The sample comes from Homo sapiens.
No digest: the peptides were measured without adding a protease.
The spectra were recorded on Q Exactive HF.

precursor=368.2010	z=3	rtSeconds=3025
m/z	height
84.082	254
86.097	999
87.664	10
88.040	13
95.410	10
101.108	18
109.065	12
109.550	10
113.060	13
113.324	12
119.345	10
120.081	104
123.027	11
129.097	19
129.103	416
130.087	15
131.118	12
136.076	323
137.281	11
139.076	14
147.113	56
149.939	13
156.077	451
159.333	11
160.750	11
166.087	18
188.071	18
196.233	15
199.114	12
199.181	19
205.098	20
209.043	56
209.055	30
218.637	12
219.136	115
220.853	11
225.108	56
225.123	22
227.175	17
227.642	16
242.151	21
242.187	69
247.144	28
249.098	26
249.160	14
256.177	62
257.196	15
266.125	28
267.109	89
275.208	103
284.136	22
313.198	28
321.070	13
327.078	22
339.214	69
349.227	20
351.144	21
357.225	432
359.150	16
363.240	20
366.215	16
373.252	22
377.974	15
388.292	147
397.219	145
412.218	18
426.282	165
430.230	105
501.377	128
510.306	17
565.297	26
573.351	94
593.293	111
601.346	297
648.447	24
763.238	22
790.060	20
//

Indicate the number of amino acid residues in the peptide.
Peptide length = 9 residues.

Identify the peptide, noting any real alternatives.
KVSDYILQH
Estimated confidence: 99%
Could also be: none found

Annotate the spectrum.
86.097  imm. L/I
156.077  y(1)
136.076  imm. Y
84.082  imm. K-NH3
397.219  y(3)
593.293  b(5)
430.230  b(4)
267.109  y(2)-NH3
266.125  y(2)-H2O
247.144  y(4)-NH3²⁺
565.297  a(5)
284.136  y(2)
242.151  int. LQ
199.181  int. IL-CO
412.218  b(4)-H2O
101.108  a(1)
227.175  int. IL
510.306  y(4)
88.040  imm. D
199.114  y(3)²⁺

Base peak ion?
You are looking at imm. L/I at m/z 86.097, which corresponds to the immonium ion of leucine or isoleucine.

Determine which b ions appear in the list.
b4 and b5.

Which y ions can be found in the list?
y1, y2, y3 and y4.